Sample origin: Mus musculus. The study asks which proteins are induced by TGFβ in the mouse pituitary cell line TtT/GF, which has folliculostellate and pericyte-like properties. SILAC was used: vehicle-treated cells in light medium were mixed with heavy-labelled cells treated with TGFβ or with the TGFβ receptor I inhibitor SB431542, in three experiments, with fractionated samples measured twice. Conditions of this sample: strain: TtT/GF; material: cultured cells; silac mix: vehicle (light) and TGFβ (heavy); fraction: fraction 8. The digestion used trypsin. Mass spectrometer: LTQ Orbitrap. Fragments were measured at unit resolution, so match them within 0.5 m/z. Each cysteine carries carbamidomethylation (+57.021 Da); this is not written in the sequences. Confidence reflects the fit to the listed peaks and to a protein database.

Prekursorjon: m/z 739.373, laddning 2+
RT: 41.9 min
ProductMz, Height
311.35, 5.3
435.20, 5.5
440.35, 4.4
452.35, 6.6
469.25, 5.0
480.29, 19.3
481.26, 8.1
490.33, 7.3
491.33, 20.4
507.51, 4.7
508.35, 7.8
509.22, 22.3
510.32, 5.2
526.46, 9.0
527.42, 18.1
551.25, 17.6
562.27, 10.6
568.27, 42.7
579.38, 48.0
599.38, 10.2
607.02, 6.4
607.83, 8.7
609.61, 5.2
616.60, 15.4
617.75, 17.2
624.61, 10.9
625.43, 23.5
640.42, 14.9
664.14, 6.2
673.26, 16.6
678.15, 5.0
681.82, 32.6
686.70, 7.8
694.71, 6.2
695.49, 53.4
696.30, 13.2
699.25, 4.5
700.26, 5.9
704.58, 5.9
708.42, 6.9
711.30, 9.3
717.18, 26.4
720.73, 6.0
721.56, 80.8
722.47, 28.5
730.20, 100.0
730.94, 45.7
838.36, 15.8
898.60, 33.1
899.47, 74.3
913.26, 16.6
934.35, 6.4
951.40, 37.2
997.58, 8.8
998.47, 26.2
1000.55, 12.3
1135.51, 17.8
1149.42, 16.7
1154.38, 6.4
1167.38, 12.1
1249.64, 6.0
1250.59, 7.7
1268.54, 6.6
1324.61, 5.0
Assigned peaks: 311.35: y3 | 440.35: y4 | 452.35: a4 | 480.29: b4 | 481.26: b4 isotope | 509.22: y5-H2O | 527.42: y5 | 551.25: a5 | 562.27: b5-NH3 | 568.27: y10 2+ | 579.38: b5 | 625.43: y11 2+ | 640.42: y6 | 681.82: y12 2+ | 711.30: a6 | 730.20: precursor-H2O 2+ | 838.36: b7 | 899.47: y8 | 934.35: b8-NH3 | 951.40: b8 | 998.47: y9 | 1135.51: y10 | 1149.42: b10-H2O | 1167.38: b10 | 1249.64: y11 | 1250.59: b11-H2O | 1268.54: b11
Proposed peptides: {"DLNHVCVISETGK[Label:13C(6)]": "confident, 99%"}
Mods: a heavy SILAC label on K13
Theoretical neutral mass: 1476.7338 Da
Bonds covered: 10 of 12
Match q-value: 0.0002
From protein: Hypoxanthine-guanine phosphoribosyltransferase (Hprt1, P00493)
Organism: Mus musculus
Observed mass: 1476.731 Da
Order not fixed by the main ion series: C6-V7, G12-K13